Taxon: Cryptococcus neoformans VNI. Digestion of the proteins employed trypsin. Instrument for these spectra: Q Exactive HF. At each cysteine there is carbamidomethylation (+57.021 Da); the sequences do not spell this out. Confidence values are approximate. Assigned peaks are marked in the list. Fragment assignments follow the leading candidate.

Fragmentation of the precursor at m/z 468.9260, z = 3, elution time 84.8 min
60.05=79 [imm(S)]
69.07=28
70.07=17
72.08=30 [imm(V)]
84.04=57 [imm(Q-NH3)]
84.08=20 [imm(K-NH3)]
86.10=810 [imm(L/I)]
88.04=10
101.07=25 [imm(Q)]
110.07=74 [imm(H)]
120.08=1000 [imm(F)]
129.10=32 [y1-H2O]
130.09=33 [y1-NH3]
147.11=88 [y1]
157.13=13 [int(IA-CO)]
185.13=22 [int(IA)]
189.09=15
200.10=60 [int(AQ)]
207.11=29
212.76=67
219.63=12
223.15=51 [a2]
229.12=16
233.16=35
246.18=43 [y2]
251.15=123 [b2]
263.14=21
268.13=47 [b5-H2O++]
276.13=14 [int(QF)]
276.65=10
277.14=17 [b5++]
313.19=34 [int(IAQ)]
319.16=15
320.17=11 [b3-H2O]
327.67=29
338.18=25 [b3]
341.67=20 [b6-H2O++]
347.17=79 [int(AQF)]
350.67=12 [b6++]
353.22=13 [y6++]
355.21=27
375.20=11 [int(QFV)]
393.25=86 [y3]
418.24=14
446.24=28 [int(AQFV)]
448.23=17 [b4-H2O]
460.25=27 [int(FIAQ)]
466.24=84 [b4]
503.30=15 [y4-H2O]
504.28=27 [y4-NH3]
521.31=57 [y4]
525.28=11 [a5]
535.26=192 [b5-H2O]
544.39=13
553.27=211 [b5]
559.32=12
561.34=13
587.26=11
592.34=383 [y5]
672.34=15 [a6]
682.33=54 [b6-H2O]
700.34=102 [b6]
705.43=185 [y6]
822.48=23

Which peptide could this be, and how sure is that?
* HISQSFIAQFVK (prob. 99%)

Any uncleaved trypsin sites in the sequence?
No missed cleavages.

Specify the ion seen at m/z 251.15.
m/z 251.15 is assigned as b2, that is, the first 2 residues (HI), charge 1+.

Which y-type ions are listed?
y1, y2, y3, y4, y5 and y6.

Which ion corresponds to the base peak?
The signal at m/z 120.08 corresponds to imm(F), namely the immonium ion of phenylalanine.